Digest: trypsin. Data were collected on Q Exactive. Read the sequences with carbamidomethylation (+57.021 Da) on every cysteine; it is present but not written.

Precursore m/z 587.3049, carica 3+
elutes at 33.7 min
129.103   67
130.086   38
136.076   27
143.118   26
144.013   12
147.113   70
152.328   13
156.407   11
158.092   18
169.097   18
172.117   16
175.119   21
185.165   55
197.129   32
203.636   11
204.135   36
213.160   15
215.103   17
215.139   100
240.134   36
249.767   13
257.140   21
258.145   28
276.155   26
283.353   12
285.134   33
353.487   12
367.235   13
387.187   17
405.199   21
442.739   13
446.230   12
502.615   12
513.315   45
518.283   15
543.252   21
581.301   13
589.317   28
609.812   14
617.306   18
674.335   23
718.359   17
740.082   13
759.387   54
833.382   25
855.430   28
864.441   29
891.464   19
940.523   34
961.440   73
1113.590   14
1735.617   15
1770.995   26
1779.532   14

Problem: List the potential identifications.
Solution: ELGLEKEDKEAIEEK
Certainty: 98%
Alternative assignments: none

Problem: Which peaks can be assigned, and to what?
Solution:
a2 215.139
y1 147.113
y1-18 129.103
y13^2+ 759.387
y1-17 130.086
y2-18 258.145
y5 589.317
y2 276.155
y11^2+ 674.335
y3 405.199
y3-18 387.187
y6 718.359
y4 518.283
y10^2+ 609.812
precursor-18^3+ 581.301